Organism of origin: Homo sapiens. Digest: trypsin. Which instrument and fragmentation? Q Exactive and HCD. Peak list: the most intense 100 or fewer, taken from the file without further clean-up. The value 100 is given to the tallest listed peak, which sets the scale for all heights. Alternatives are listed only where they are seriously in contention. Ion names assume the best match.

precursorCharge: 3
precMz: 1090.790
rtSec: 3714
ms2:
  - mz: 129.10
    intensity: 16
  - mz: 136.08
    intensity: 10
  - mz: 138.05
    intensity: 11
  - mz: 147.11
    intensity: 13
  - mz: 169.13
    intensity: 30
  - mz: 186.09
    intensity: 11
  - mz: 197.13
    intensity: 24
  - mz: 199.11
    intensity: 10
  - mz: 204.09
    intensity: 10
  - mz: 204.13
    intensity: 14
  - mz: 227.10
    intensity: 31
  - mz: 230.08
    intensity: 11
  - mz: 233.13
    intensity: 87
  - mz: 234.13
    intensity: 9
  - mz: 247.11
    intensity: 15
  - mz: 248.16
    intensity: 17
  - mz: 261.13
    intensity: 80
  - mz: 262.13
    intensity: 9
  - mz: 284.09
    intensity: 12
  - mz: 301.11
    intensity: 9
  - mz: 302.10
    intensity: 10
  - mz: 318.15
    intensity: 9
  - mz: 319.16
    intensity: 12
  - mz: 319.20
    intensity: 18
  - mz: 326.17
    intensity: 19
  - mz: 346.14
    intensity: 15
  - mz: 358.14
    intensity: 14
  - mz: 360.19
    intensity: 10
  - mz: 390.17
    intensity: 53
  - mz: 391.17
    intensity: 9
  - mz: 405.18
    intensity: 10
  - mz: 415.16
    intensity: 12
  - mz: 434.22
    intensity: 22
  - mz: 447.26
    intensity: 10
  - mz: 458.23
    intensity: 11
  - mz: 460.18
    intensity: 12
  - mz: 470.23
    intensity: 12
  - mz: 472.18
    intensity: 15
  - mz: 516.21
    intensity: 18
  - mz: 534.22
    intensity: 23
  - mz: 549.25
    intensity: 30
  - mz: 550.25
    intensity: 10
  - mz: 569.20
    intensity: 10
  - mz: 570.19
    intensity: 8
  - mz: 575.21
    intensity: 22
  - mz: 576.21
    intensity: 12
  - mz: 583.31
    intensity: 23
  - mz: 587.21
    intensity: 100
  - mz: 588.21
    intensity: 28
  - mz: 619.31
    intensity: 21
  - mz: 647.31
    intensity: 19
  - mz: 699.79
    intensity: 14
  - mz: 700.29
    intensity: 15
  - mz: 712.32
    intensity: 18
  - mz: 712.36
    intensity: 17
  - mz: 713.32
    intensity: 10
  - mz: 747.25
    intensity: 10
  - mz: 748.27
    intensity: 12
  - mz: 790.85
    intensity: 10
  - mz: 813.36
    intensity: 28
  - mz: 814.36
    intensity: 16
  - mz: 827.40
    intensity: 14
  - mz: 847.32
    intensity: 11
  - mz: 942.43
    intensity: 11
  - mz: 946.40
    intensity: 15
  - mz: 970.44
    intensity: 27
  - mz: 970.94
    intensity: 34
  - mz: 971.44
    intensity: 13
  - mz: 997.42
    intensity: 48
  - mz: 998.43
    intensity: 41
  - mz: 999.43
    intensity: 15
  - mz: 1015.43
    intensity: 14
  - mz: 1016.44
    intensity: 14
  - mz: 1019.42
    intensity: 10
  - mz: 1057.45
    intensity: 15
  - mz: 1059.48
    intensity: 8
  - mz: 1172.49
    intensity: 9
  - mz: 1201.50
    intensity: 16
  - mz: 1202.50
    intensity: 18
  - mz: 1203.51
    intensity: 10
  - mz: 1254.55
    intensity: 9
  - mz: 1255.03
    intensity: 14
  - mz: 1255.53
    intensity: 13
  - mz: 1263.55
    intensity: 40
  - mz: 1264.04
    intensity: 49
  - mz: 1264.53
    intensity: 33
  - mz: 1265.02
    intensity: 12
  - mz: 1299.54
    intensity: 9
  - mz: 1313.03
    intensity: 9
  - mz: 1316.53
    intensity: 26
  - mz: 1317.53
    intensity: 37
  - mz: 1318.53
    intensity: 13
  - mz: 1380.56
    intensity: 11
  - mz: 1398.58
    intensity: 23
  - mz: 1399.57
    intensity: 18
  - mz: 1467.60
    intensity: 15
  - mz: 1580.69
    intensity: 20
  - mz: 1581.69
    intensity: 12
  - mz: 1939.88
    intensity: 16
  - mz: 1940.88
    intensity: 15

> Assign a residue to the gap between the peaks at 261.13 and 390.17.
The observed gap, 129.04, agrees with the residue mass of glutamate (E), 129.04.

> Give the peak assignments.
y1 at 147.11, y2 at 204.13, y3 at 319.16, y4 at 447.26, y7 at 827.40, y8 at 942.43, y9 at 1057.45, y10 at 1172.49, y12 at 1398.58, y12^2 at 699.79, y17^2 at 1019.42, b2 at 261.13, b3 at 390.17, b5 at 534.22, b6 at 647.31, y1-H2O at 129.10, y12-H2O at 1380.56, y13-H3PO4 at 1467.60, y14-H3PO4 at 1580.69, y14-H3PO4^2 at 790.85, y17-H3PO4 at 1939.88, y17-H3PO4^2 at 970.44, y22-H3PO4^2 at 1263.55, b2-CH4SO at 197.13, b3-CH4SO at 326.17, b5-CH4SO at 470.23, b5-H2O at 516.21, b6-CH4SO at 583.31, b23-H3PO4^2 at 1299.54, a2 at 233.13, a6 at 619.31, internal PEM at 358.14, internal PYV at 360.19, internal PEMN at 472.18, internal PEMND at 587.21, immonium Y at 136.08, a2 isotope at 234.13, b2 isotope at 262.13, b3 isotope at 391.17, internal PEMND isotope at 588.21, y12^2 isotope at 700.29, y17-H3PO4^2 isotope at 970.94, y17-H3PO4^2 2nd isotope at 971.44, y22-H3PO4^2 isotope at 1264.04, y12 isotope at 1399.57, y14-H3PO4 isotope at 1581.69, y17-H3PO4 isotope at 1940.88

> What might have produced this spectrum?
1. M[+15.9949]LESGLPEMNDPYVLS[+79.9663]PEDDDDHQKDGK, probability 0.99

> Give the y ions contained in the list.
y1, y2, y3, y4, y7, y8, y9, y10, y12 and y17.

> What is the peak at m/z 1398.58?
mz=1398.58; ion=y12; description=the last 12 residues (PEDDDDHQKDGK), charge 1+

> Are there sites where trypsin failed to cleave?
1; cleavage was missed after K25.